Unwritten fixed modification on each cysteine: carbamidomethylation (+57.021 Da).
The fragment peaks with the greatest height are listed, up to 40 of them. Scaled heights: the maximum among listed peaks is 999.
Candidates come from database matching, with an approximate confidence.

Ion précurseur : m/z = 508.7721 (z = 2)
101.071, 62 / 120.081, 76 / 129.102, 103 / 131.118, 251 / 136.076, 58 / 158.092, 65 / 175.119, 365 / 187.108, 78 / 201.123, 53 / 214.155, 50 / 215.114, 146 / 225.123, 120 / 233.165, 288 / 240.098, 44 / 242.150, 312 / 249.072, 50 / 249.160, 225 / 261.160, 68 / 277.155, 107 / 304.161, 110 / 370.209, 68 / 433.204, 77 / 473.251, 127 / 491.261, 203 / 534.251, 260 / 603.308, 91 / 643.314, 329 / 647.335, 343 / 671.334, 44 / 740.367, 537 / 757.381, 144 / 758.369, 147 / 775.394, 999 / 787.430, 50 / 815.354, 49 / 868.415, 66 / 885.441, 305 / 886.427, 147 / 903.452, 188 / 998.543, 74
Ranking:
* IQQLTEER, probability 99%
PTMs: none; Chemical formula: C42H73N13O16; Theoretical neutral mass: 1015.5298 Da
Assigned peaks:
| m/z | ion |
|---|---|
| 175.119 | y1 |
| 304.161 | y2 |
| 433.204 | y3 |
| 534.251 | y4 |
| 647.335 | y5 |
| 775.394 | y6 |
| 903.452 | y7 |
| 242.150 | b2 |
| 370.209 | b3 |
| 158.092 | y1-NH3 |
| 757.381 | y6-H2O |
| 758.369 | y6-NH3 |
| 885.441 | y7-H2O |
| 886.427 | y7-NH3 |
| 225.123 | b2-NH3 |
| 214.155 | a2 |
| 101.071 | Imm-Q |

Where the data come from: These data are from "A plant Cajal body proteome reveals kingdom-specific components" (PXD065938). Origin (species): Nicotiana benthamiana. The sample: material: leaf nuclear fractions and isolated Cajal bodies; extract: fluorescence-activated sorted nuclei and particles, crosslink reversed; method: label-free, Orbitrap Exploris 480, top20 HCD; pooled peak list. Protease used: trypsin. The software merged each recognised isotope cluster into one peak at charge 1.